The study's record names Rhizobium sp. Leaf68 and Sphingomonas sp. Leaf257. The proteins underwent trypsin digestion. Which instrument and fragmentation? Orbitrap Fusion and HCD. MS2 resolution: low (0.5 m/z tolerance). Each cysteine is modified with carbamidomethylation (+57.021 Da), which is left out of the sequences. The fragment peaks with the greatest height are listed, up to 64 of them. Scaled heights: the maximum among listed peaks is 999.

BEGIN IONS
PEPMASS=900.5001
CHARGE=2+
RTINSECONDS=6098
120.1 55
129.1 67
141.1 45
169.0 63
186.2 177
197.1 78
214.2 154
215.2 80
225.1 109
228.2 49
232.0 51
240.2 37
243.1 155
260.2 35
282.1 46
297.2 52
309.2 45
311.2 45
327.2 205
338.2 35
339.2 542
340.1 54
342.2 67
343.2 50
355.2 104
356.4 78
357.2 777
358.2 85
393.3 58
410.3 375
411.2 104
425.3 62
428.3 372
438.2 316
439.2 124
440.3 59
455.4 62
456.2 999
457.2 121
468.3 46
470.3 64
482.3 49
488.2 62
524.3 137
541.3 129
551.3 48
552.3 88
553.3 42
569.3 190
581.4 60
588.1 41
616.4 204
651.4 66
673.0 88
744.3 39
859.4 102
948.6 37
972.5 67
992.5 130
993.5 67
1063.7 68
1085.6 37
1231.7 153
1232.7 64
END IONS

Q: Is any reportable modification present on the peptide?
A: No reportable modification.

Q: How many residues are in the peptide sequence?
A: A total of 17 residues.

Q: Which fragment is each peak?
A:
y2 260.2
y4 488.2
y5 651.4
y8++ 468.3
y9 992.5
y10 1063.7
y12 1231.7
y12++ 616.4
y13++ 673.0
b2 243.1
b3 357.2
b4 456.2
b5 569.3
y1-H2O 129.1
y3-H2O 355.2
y4-H2O 470.3
b2-H2O 225.1
b3-H2O 339.2
b4-H2O 438.2
b5-H2O 551.3
b5-NH3 552.3
a4 428.3
a5 541.3
b3 M+1 358.2
b4 M+1 457.2
b5-NH3 M+1 553.3
y9 M+1 993.5
y12 M+1 1232.7

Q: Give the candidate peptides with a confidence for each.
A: EINVLPAAGANVYDILK
Est. probability: 0.99

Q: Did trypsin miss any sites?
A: Zero.

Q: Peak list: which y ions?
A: y2, y4, y5, y8, y9, y10, y12 and y13.

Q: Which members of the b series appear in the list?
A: b2, b3, b4 and b5.